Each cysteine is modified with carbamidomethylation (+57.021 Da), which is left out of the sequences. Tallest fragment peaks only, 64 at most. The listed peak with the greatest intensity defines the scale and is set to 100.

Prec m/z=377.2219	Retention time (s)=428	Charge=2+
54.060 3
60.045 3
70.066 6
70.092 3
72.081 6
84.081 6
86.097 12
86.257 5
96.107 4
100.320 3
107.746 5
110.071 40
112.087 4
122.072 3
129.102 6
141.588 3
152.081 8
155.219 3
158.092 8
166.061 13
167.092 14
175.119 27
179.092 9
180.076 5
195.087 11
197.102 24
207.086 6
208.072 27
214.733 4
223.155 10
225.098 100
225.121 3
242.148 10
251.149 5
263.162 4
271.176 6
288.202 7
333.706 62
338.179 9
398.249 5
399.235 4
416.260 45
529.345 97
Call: HSILGAR
ID confidence: 30%
Alternative assignments: SHILGAR (prob. 30%)
Two adjacent residues could be the other way round.
Measured neutral mass: 752.429 Da
Peaks accounted for under the best match: 225.098 b2, 529.345 y5, 416.260 y4, 110.071 imm(H), 175.119 y1, 197.102 a2, 86.097 imm(L/I), 242.148 internal LGA, 338.179 b3, 158.092 y1-NH3, 207.086 b2-H2O, 398.249 y4-H2O, 399.235 y4-NH3, 112.087 imm(R-NH3), 60.045 imm(S)

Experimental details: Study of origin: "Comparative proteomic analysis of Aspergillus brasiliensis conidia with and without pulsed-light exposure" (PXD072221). Sampled organism(s): Aspergillus brasiliensis CBS 101740. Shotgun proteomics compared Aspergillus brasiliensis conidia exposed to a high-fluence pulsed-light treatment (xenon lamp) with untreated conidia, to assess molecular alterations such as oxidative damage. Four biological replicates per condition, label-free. Conditions of this sample: strain: CBS 101740; material: conidia; treatment: untreated control; dose: 0 J/cm2. Protease for the digest: trypsin. Measurements were performed with Q Exactive HF as the instrument.